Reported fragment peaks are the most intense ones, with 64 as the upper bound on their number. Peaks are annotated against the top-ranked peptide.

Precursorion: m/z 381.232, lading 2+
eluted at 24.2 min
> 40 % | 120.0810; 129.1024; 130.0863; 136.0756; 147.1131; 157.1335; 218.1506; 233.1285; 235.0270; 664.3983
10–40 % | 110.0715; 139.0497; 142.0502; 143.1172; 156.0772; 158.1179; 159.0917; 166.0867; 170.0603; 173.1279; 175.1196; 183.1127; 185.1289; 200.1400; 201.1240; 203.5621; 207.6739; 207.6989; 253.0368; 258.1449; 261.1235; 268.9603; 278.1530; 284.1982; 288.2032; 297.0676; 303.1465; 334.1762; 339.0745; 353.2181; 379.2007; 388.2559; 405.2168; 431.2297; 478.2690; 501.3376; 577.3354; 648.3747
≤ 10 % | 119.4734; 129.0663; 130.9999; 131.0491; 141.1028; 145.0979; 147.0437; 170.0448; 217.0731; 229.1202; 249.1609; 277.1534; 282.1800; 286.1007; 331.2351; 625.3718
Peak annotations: 129.10 (y1-H2O) | 130.09 (y1-NH3) | 147.11 (y1) | 157.13 (a2) | 185.13 (b2) | 261.12 (y2-NH3) | 278.15 (y2) | 284.20 (b3) | 379.20 (y3) | 478.27 (y4) | 577.34 (y5) | 648.37 (y6)
Hits:
  LAVVTMK (confidence 98%)
Modified residues: none
Calculated mass: 760.4517 Da
Backbone bonds with an ion: 6 of 6
Probable co-eluting peptide: PYLGIAK, charge 2, m/z 381.23; its peaks: 218.15 (y2) | 331.24 (y3) | 388.26 (y4) | 431.23 (b4) | 501.34 (y5) | 664.40 (y6)

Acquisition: Proteolysis was carried out with trypsin. The fragmentation method was HCD, and the measurements were made on Q Exactive.